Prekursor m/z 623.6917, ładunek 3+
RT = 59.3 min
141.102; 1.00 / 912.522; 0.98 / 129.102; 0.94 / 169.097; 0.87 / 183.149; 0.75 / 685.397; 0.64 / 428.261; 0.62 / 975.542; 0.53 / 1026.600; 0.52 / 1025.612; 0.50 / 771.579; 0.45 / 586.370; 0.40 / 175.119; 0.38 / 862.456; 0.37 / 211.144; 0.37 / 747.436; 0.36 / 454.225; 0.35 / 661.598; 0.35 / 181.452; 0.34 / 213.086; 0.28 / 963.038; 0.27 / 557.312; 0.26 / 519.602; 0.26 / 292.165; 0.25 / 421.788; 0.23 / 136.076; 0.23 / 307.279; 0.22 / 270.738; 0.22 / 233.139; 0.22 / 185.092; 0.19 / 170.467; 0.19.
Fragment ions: 175.119 is y1; 428.261 is y4; 685.397 is y7; 912.522 is y10; 1025.612 is y11; 211.144 is b2; 454.225 is b4; 183.149 is a2; 136.076 is Imm-Y
Shortlist:
* PLQDVYKIGGIGTVPVGR [90%]
Mods: none
Formula: C85H141N23O24
Calculated mass: 1868.0520 Da
Matched intensity: 36%
Cleavages seen: 7 of 17
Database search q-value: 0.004
Observed mass: 1868.053 Da

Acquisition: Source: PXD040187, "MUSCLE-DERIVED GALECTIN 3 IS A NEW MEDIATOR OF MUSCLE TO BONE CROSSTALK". The sample derives from Mus musculus. The proteins had been digested by trypsin. The experiment used Q Exactive as its mass spectrometer.